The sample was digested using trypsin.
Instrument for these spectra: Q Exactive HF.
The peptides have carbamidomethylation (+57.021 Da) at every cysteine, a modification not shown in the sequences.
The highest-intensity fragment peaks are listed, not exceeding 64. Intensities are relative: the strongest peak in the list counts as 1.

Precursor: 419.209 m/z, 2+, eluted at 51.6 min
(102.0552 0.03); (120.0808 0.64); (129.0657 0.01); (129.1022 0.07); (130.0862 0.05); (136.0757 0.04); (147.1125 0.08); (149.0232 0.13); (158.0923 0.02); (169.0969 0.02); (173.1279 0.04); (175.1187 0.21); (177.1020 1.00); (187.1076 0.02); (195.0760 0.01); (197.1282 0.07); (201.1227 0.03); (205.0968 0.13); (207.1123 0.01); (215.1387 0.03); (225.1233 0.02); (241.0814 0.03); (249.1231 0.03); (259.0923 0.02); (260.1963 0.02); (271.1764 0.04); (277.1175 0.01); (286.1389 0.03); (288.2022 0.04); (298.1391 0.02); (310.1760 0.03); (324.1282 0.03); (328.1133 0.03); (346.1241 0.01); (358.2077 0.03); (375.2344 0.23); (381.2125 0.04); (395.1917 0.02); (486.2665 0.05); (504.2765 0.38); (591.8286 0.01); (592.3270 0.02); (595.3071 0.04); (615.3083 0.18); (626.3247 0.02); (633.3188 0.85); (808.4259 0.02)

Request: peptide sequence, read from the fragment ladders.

The precursor ion (m/z 419.209, charge 2+) has a neutral mass of 836.403 Da.

y ladder (C-terminus first), start = water + proton (19.018):
y1 175.1187: +156.1009 = R
y2 288.2022: +113.0835 = L/I
y3 375.2344: +87.0322 = S
y4 504.2765: +129.0421 = E
y5 633.3188: +129.0423 = E
Remainder from the last y ion to MH+: 204.09 = a gap that may be F + G (this step gives no order)

Partial sequence: [gap 204.09]EESLR. Each L may be isoleucine.

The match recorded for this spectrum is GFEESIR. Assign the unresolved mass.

GF weighs 204.090, for the gap of 204.09.
Its calculated mass is 836.403 Da, and the precursor gives 836.403.

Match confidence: very strong
Fragment assignments: 102.0552 -> immonium E; 120.0808 -> immonium F; 158.0923 -> y1-NH3; 173.1279 -> internal SI-CO; 175.1187 -> y1; 177.1020 -> a2; 201.1227 -> internal SI; 205.0968 -> b2; 241.0814 -> internal EE-H2O; 249.1231 -> internal FE-CO; 259.0923 -> internal EE; 271.1764 -> y2-NH3; 277.1175 -> internal FE; 288.2022 -> y2; 328.1133 -> internal EES-H2O; 346.1241 -> internal EES; 358.2077 -> y3-NH3; 375.2344 -> y3; 486.2665 -> y4-H2O; 504.2765 -> y4; 615.3083 -> y5-H2O; 633.3188 -> y5